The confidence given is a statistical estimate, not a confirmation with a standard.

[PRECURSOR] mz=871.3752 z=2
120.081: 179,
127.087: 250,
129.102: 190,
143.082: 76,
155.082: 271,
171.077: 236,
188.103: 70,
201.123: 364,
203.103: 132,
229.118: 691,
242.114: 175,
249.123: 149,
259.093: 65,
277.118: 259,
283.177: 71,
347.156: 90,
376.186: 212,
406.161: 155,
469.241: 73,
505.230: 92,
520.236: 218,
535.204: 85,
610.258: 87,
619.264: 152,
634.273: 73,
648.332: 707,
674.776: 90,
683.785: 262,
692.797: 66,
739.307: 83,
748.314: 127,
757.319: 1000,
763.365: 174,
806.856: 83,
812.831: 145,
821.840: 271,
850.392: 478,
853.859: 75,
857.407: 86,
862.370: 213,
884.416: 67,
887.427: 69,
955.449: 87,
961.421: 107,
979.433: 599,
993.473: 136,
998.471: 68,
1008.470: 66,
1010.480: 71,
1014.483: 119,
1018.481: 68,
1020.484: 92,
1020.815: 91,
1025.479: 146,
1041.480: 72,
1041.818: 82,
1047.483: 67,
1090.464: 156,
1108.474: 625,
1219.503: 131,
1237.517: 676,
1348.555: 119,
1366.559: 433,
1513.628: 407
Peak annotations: 520.236 is y4 | 648.332 is y5 | 763.365 is y6 | 850.392 is y7 | 979.433 is y8 | 1108.474 is y9 | 1237.517 is y10 | 619.264 is y10++ | 1366.559 is y11 | 683.785 is y11++ | 1513.628 is y12 | 757.319 is y12++ | 821.840 is y13++ | 229.118 is b2 | 376.186 is b3 | 505.230 is b4 | 634.273 is b5 | 961.421 is y8-H2O | 1090.464 is y9-H2O | 1219.503 is y10-H2O | 610.258 is y10-H2O++ | 1348.555 is y11-H2O | 674.776 is y11-H2O++ | 748.314 is y12-H2O++ | 812.831 is y13-H2O++ | 201.123 is a2 | 862.370 is p-H2O++ | 249.123 is internal-EF-CO | 259.093 is internal-EE | 277.118 is internal-EF | 406.161 is internal-EFE | 535.204 is internal-EFEE | 120.081 is immonium F
Call: VEFEEEESDKRESE
Confidence: secure, 99%
Competing matches: n/a
Modified residues: none
Molecular formula: C71H108N18O33
Cleavages seen: 10 of 13
Organism: Homo sapiens
Observed mass: 1740.736 Da
Stretches of unproven order: R11-E14

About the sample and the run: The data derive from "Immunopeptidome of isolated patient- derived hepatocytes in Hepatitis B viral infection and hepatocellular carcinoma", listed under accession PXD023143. Species of origin: Homo sapiens. Enzyme: none (no digestion step). Instrument: Orbitrap Fusion Lumos (fragmentation by HCD).